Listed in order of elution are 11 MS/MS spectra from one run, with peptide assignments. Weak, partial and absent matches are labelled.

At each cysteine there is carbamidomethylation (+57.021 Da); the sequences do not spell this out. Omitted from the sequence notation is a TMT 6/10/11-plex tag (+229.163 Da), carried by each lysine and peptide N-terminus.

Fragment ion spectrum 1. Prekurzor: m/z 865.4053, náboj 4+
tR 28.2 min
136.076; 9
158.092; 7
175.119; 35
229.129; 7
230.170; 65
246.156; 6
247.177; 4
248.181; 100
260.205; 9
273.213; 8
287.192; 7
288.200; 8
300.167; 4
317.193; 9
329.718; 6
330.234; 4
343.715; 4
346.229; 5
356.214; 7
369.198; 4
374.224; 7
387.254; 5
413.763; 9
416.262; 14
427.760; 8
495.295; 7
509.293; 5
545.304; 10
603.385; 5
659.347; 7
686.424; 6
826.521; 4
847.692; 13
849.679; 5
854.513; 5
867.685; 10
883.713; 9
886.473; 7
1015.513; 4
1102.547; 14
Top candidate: no peptide assigned
Measured neutral mass: 3457.592 Da

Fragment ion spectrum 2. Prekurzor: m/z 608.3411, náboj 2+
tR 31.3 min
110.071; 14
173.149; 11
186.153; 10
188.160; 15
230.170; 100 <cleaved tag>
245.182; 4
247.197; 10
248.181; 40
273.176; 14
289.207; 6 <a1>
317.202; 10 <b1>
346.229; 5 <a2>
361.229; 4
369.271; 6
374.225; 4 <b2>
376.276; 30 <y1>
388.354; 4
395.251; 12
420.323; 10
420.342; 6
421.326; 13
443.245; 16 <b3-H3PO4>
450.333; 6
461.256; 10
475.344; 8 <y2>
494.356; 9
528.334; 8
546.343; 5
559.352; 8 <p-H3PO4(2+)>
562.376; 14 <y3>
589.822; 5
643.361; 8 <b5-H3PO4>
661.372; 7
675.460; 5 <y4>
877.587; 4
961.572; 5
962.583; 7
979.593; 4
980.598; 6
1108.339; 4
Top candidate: SGS(ph)ISVK, probability 0.95
Calculated mass: 1214.6677 Da
Explained intensity: 46%
Bond coverage: 6 of 6
Source protein: Arginine/serine-rich protein PNISR (PNISR, Q8TF01)
Position in protein: 724-730
Measured neutral mass: 1214.668 Da

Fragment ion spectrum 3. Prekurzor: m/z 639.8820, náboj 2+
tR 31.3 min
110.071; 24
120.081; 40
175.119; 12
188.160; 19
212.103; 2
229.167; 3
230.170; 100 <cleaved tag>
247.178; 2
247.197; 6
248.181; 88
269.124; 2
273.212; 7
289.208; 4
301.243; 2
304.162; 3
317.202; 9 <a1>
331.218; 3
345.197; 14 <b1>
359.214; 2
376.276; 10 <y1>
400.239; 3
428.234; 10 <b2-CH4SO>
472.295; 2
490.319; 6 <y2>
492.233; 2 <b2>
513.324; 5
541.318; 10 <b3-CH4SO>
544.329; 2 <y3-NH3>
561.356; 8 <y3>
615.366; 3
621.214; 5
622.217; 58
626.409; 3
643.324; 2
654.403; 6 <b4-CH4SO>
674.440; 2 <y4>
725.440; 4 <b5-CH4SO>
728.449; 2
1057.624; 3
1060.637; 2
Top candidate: DM(ox)LLANK, probability 0.90
Calculated mass: 1277.7419 Da
Explained intensity: 37%
Bond coverage: 6 of 6
Measured neutral mass: 1277.749 Da

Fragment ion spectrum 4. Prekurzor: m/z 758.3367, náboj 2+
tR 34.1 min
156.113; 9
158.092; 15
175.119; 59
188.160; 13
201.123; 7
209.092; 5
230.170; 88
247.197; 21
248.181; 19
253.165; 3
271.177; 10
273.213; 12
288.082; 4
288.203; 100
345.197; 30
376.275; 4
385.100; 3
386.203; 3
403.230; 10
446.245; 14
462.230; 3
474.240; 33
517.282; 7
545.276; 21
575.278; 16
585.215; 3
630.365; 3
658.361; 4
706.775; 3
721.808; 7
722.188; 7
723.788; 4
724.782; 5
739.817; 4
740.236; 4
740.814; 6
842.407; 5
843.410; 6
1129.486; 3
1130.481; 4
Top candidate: none found
Measured neutral mass: 1514.659 Da

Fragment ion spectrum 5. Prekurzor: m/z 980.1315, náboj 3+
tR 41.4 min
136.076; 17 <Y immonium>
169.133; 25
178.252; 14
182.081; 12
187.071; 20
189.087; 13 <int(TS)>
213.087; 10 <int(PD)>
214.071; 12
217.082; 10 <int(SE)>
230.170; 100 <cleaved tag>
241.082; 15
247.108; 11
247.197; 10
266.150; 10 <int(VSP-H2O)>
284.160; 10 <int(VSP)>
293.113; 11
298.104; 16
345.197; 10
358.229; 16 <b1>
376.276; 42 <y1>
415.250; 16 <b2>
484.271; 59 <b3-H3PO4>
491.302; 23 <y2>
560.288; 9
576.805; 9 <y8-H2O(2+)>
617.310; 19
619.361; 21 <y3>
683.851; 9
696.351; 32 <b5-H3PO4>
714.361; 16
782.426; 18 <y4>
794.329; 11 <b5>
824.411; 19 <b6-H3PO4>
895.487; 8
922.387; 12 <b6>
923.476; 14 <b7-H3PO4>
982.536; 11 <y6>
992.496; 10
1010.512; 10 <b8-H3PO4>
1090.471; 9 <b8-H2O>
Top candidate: QGS(ph)PDQVSPVSEM(ox)TSTSLYQDK, probability 0.99
Calculated mass: 2937.3720 Da
Explained intensity: 69%
Bond coverage: 9 of 21
Source protein: Microtubule-associated protein 1B (MAP1B, P46821)
Position in protein: 1436-1457
Measured neutral mass: 2937.373 Da

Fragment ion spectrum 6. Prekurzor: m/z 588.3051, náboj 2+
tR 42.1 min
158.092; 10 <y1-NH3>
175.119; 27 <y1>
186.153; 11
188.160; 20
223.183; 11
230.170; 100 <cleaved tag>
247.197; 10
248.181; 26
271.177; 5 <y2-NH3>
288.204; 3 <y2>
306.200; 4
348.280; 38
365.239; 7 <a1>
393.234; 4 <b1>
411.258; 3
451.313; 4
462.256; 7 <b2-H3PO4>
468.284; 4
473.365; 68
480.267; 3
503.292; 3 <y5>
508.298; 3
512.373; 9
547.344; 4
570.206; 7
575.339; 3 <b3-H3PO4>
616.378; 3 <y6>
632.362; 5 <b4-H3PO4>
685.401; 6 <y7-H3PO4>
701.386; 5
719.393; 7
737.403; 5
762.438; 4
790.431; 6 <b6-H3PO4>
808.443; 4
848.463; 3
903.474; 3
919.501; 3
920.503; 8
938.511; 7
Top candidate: YS(ph)LGTGIR, probability 0.98
Calculated mass: 1174.5950 Da
Explained intensity: 41%
Bond coverage: 5 of 7
Source protein: Endosome/lysosome-associated apoptosis and autophagy regulator 1 (ELAPOR1, Q6UXG2)
Position in protein: 116-123
Measured neutral mass: 1174.596 Da

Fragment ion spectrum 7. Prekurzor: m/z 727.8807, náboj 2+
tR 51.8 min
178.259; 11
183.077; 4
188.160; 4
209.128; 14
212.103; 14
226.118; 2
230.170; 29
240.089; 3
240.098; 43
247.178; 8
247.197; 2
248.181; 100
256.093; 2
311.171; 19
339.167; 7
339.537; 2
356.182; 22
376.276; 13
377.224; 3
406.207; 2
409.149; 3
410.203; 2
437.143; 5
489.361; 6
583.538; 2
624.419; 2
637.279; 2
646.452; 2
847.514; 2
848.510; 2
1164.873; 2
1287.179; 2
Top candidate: unidentified
Measured neutral mass: 1453.747 Da

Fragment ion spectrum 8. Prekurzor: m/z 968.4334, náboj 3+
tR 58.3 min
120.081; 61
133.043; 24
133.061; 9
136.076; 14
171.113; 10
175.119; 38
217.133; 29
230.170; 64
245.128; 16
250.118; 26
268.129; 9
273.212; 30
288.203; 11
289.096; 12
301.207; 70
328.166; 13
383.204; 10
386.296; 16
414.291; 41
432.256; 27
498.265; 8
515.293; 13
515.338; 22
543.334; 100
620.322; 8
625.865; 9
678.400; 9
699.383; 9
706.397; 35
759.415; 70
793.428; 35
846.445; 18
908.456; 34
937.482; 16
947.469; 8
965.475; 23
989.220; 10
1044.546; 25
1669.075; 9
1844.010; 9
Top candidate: not identified
Measured neutral mass: 2902.278 Da

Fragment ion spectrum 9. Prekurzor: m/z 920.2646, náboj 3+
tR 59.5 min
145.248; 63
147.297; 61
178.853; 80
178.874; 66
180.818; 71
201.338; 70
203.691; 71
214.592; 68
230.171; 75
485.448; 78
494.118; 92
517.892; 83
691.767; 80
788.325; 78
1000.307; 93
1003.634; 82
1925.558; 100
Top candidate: unassigned
Measured neutral mass: 2757.772 Da

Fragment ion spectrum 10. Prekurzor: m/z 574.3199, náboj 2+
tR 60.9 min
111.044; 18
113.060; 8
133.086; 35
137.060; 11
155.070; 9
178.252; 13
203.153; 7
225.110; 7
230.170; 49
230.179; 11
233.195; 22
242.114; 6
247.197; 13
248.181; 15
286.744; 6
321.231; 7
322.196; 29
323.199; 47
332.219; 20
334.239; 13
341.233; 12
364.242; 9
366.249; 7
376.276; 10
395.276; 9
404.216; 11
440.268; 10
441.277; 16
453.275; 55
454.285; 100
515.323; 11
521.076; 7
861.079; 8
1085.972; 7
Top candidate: unidentified
Measured neutral mass: 1146.625 Da

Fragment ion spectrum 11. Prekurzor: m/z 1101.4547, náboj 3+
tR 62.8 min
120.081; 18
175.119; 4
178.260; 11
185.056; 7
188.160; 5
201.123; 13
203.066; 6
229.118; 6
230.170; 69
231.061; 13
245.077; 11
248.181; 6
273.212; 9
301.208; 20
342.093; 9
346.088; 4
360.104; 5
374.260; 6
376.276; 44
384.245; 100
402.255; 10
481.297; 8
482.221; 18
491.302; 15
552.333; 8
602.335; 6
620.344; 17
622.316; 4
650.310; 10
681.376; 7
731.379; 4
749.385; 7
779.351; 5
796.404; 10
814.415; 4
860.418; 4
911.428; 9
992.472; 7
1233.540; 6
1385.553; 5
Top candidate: unidentified
Measured neutral mass: 3301.342 Da

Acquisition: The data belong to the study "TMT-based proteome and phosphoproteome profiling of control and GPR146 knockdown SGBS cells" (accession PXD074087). The biological material was derived from Homo sapiens. Sample conditions: strain: SGBS; material: preadipocyte cells; extract: TiO2-enriched phosphopeptides; multiplexed conditions: control and GPR146 knockdown, 3 replicates each. Digestion enzyme: trypsin. MS2 spectra: HCD, acquired on Orbitrap Fusion Lumos.